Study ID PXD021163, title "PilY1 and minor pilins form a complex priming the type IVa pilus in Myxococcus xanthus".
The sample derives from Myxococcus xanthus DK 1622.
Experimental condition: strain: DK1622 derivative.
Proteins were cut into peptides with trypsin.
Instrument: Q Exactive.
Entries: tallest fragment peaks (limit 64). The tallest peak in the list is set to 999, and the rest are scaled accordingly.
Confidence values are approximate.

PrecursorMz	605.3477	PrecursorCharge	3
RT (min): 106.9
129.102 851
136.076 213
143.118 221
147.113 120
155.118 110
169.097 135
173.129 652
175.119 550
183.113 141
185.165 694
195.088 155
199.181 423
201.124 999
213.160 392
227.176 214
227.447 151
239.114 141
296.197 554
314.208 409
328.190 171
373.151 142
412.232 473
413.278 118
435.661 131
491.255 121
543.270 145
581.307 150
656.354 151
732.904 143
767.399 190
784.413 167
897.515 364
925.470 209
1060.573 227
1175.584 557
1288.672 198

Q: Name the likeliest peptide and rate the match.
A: LSLIVIDYLQLMHQK [99%]

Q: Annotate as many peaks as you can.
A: 201.124 b2; 129.102 y1-18; 185.165 int. IV-28; 173.129 a2; 1175.584 y9; 296.197 b3-18; 412.232 y3; 199.181 int. LI-28; 314.208 b3; 213.160 int. IV; 1060.573 y8; 227.176 int. LI; 136.076 imm Y; 1288.672 y10; 784.413 y6; 656.354 y5; 543.270 y4; 183.113 b2-18; 147.113 y1; 413.278 int. SLIV

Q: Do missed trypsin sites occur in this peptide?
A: There are none.